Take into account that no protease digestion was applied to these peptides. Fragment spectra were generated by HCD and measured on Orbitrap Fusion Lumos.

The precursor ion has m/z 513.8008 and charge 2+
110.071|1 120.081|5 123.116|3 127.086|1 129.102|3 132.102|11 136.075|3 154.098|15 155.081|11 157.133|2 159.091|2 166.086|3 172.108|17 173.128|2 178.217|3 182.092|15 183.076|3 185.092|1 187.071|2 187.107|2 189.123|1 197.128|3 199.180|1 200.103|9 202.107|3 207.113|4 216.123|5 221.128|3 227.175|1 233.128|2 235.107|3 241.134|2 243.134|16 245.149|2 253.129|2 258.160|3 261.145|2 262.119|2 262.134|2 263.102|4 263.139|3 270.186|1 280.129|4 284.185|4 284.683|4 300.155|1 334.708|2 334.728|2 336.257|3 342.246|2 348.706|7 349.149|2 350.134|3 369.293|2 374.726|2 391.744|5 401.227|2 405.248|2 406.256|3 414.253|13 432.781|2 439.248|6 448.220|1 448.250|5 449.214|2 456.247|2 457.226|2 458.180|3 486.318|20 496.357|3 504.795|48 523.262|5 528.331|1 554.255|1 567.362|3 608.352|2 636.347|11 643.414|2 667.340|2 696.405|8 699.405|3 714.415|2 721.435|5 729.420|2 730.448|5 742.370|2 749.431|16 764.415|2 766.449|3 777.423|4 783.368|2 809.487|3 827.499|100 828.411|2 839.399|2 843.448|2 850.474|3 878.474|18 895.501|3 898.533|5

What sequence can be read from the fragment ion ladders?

Precursor: m/z 513.8008; charge: 2+; neutral mass: 1025.587 Da.

y ladder as read from the C-terminus, with water plus a proton (19.018) as the base:
y1 132.102: +113.084 = L/I
y2 261.145: +129.043 = E
y ion 643.414: +382.269 = a gap that this step does not resolve
y ion 730.448: +87.034 = S
y ion 827.499: +97.051 = P
y ion 898.533: +71.034 = A
Delta (MH+ - last y): 128.06 = Q

From a start of one proton (1.007), the b ions read from the N-terminal end:
b2 200.103: +199.096 = possibly A + Q
b ion 895.501: +695.398 = a gap that this step does not resolve
Spacing between the final b ion and MH+ minus water: 113.08 = L/I

The steps fix QAPS<gap 382.269>EL, where a mass stands for residues that they leave open. Any L could be I.

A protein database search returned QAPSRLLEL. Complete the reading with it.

The gap of 382.269 is RLL, calculated 382.269.
Whole peptide: calculated 1025.587 Da, measured 1025.587.

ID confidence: almost certain
Assigned peaks:
m/z 132.10: y1
m/z 172.11: a2
m/z 182.09: b2-H2O
m/z 183.08: b2-NH3
m/z 185.09: int(PS)
m/z 199.18: int(LL-CO)
m/z 200.10: b2
m/z 227.18: int(LL)
m/z 243.13: y2-H2O
m/z 261.15: y2
m/z 262.13: b5-NH3^2
m/z 280.13: b3-NH3
m/z 374.73: b7-H2O^2
m/z 405.25: y7-H2O^2
m/z 414.25: y7^2
m/z 439.25: b8-H2O^2
m/z 448.25: b8^2
m/z 504.80: p-H2O^2
m/z 523.26: b5-NH3
m/z 567.36: int(PSRLL)
m/z 636.35: b6-NH3
m/z 643.41: y5
m/z 696.41: int(PSRLLE)
m/z 730.45: y6
m/z 749.43: b7-NH3
m/z 809.49: y7-H2O
m/z 827.50: y7
m/z 878.47: b8-NH3
m/z 895.50: b8
m/z 898.53: y8